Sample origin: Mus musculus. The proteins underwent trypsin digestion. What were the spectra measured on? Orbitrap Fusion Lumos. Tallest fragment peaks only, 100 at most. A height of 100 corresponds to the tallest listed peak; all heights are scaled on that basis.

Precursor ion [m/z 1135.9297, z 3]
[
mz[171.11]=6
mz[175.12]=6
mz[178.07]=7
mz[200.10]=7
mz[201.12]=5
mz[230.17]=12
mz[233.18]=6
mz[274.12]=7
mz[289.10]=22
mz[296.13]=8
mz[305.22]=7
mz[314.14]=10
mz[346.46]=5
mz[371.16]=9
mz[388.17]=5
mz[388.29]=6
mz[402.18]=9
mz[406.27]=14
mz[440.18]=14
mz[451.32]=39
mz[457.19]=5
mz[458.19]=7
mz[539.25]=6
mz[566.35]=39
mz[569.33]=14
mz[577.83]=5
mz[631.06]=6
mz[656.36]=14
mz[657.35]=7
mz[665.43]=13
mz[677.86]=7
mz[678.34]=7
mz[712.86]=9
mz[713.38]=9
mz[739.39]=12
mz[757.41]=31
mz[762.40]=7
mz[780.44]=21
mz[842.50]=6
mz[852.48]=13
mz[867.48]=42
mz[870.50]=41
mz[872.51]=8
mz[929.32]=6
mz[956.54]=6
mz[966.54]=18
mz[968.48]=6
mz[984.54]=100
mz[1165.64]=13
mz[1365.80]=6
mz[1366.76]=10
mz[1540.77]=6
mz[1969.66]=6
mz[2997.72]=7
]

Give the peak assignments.
451.32 is y1 +K[TMTpro] | 566.35 is y2 +D | 665.43 is y3 +V | 780.44 is y4 +D | 867.48 is y5 +S | 966.54 is y6 +V | 1165.64 is y8 +AQ | 406.27 is b1 +[TMTpro]-T | 569.33 is b2 +Y | 656.36 is b3 +S | 757.41 is b4 +T | 870.50 is b5 +I | 984.54 is b6 +N | 1540.77 is b12 | 739.39 is b4-18 | 852.48 is b5-18 | 842.50 is a5 | 956.54 is a6 | 200.10 is internal AQ | 201.12 is internal SL | 274.12 is internal IC[Carbamidomethyl] | 289.10 is internal C[Carbamidomethyl]Q | 296.13 is internal PTD-18 | 314.14 is internal PTD | 371.16 is internal PTDG | 388.17 is internal C[Carbamidomethyl]QV | 402.18 is internal IC[Carbamidomethyl]Q | 458.19 is internal PTDGS | 305.22 is tag ion

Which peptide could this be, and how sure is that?
[TMTpro]-TYSTINPTDGSVIC[Carbamidomethyl]QVSLAQVSDVDK[TMTpro]
Confidence: confident, 99%
Alternative assignments: none

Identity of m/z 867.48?
For m/z 867.48, the assignment is y5: the last 5 residues (SDVDK), charge 1+.

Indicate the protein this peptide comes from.
Cytosolic 10-formyltetrahydrofolate dehydrogenase (Aldh1l1, Q8R0Y6), residues 438 to 463.

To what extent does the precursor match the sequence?
The m/z calculates to 1135.9283, so the error is +1.2 ppm.

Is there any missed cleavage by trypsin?
No site was missed.